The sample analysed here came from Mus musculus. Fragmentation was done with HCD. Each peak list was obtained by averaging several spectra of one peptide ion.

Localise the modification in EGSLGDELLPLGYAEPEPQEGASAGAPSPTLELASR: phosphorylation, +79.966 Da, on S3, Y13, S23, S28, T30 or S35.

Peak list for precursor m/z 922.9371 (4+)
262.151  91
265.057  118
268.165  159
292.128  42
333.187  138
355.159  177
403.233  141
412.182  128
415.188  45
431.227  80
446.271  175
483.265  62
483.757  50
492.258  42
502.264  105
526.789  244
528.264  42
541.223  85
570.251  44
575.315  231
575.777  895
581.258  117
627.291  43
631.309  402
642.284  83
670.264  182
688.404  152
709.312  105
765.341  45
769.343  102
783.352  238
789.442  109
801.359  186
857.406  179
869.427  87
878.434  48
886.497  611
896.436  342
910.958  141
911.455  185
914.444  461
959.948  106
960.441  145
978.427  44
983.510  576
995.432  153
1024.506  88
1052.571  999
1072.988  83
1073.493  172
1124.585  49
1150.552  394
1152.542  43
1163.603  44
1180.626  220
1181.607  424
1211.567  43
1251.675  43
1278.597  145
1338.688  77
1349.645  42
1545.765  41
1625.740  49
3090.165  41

The modification sits at S28, so the peptide is EGSLGDELLPLGYAEPEPQEGASAGAPS(+79.97)PTLELASR. The modification must be on S28, not on T30, to fit y7+ at 789.442 and y8+ at 886.497. Localization to S28 is in line with y10++ at 575.777, y10+ at 1150.552 and y12+ at 1278.597; localization to S23 is not. The site that agrees with y4+ at 446.271, y5+ at 575.315 and y8+ at 886.497 is S28 and not S35.

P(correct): 0.99
Matched peaks: 1052.57 is y10-H3PO4+, 575.78 is y10++, 886.50 is y8+, 914.44 is b9+, 1181.61 is b12+, 631.31 is internal PLGYAE, 1150.55 is y10+, 896.44 is b9-H2O+, 526.79 is y10-H3PO4++, 783.35 is b8-H2O+, 575.32 is y5+, 1180.63 is y12-H3PO4+, 801.36 is b8+, 911.46 is y19-H3PO4++ iso1, 670.26 is b7-H2O+, 355.16 is internal EPQ, 446.27 is y4+, 1073.49 is y21++ iso1, 268.17 is internal PLG, 688.40 is y6+, 960.44 is y19++ iso1, 1278.60 is y12+, 910.96 is y19-H3PO4++, 333.19 is y3+, 412.18 is internal PQEG, 265.06 is internal PS(+79.97), 581.26 is internal PEPQE, 789.44 is y7+, 959.95 is y19++, 502.26 is internal PLGYA, 262.15 is y2+, 541.22 is b6-H2O+, 1072.99 is y21++, 431.23 is internal PLGY, 1338.69 is y14-H3PO4+, 1124.59 is b11+, 415.19 is internal LGDE, 570.25 is internal PQEGAS, 1163.60 is b12-H2O+, 1251.68 is y13-H3PO4+, 292.13 is internal GYA, 1349.65 is y13+